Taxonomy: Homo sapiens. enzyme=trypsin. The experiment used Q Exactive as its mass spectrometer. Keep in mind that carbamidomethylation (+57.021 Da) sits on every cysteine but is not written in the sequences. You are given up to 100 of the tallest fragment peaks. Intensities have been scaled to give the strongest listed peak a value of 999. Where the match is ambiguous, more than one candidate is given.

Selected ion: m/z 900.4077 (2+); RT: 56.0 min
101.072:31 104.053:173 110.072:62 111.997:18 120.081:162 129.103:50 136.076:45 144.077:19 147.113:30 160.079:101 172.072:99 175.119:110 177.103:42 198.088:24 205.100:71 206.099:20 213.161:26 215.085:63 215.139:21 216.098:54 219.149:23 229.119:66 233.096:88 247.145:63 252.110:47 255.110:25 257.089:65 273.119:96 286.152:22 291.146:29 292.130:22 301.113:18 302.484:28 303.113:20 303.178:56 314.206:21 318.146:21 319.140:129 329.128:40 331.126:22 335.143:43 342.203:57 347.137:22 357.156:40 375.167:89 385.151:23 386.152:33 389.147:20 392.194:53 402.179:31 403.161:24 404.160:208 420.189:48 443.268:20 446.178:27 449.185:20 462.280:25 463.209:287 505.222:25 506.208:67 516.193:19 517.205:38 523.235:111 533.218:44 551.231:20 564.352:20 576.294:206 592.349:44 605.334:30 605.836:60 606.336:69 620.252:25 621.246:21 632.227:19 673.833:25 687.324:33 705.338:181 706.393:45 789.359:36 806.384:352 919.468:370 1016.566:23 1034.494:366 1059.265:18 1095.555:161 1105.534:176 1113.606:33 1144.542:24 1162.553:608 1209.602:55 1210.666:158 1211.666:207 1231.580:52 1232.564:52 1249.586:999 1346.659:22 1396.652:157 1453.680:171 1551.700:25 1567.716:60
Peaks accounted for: 101.072 -> immonium Q | 104.053 -> immonium M | 120.081 -> immonium F | 144.077 -> int. NG-CO | 172.072 -> int. NG | 175.119 -> y1 | 198.088 -> int. TN-H2O | 205.100 -> a2 | 215.085 -> b2-H2O | 215.139 -> int. LT | 216.098 -> int. TN | 229.119 -> int. DL | 233.096 -> b2 | 255.110 -> int. TNG-H2O | 273.119 -> int. TNG | 286.152 -> y2-NH3 | 292.130 -> int. GFS | 303.178 -> y2 | 319.140 -> a3 | 329.128 -> b3-H2O | 331.126 -> int. SGAD | 347.137 -> b3 | 386.152 -> b4-H2O | 402.179 -> int. ICQ | 404.160 -> b4 | 420.189 -> int. TNGF | 446.178 -> y3-NH3 | 463.209 -> y3 | 523.235 -> a5 | 533.218 -> b5-H2O | 551.231 -> b5 | 576.294 -> y4 | 620.252 -> b6-H2O | 687.324 -> y5-H2O | 705.338 -> y5 | 789.359 -> y6-NH3 | 806.384 -> y6 | 919.468 -> y7 | 1034.494 -> y8 | 1105.534 -> y9 | 1144.542 -> y10-H2O | 1162.553 -> y10 | 1231.580 -> y11-H2O | 1232.564 -> y11-NH3 | 1249.586 -> y11 | 1396.652 -> y12 | 1453.680 -> y13 | 1567.716 -> y14
Proposed sequence: MTNGFSGADLTEICQR (0.99)
Formula: C73H118N22O27S2
Theoretical neutral mass: 1798.7978 Da
Intensity explained: 72%
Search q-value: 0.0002
Neutral mass: 1798.801 Da
Residues the ladder does not order: M1-T2